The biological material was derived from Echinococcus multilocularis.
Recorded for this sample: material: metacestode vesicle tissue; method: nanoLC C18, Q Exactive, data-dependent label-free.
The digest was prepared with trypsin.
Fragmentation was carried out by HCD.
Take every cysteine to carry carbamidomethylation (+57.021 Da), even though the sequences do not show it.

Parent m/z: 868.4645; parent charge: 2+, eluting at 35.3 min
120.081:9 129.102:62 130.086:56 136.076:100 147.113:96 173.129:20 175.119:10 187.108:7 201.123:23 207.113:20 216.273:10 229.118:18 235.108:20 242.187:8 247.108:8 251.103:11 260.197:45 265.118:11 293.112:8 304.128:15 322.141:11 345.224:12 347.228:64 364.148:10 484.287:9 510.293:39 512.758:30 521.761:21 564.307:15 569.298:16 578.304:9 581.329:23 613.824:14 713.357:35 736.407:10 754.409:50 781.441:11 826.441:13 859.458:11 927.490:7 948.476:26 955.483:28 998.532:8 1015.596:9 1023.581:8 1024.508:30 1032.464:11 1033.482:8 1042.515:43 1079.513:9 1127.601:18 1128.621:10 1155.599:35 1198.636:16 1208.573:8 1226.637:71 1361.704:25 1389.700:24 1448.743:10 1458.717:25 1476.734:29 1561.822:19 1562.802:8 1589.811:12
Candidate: VEVRNDLESLAYSIK
ID confidence: very high
Chemical formula: C76H126N20O26
Theoretical neutral mass: 1734.9152 Da
Share of listed intensity explained: 85%
Observed mass: 1734.914 Da
Stretches of unproven order: V1-E2, V3-R4, N5-D6
Matched peaks: 136.076 (imm(Y)); 147.113 (y1); 1226.637 (b11); 347.228 (y3); 129.102 (y1-H2O); 130.086 (y1-NH3); 754.409 (y13++); 260.197 (y2); 1042.515 (b9); 510.293 (y4); 713.357 (b6); 1155.599 (b10); 512.758 (b9-H2O++); 1024.508 (b9-H2O); 1476.734 (b13); 955.483 (b8); 1458.717 (b13-H2O); 1361.704 (a12); 1389.700 (b12); 581.329 (y5); 201.123 (a2); 521.761 (b9++); 235.108 (int AY); 207.113 (int AY-CO); 1561.822 (a14); 229.118 (b2); 1127.601 (a10); 569.298 (b10-H2O++); 1198.636 (a11); 304.128 (int AYS-H2O); 564.307 (y5-NH3); 613.824 (b11++); 826.441 (b7); 1589.811 (b14); 859.458 (parent-H2O++); 251.103 (int YS); 781.441 (y7); 322.141 (int AYS); 1448.743 (a13); 578.304 (b10++); 484.287 (b4); 242.187 (y2-H2O); 927.490 (a8)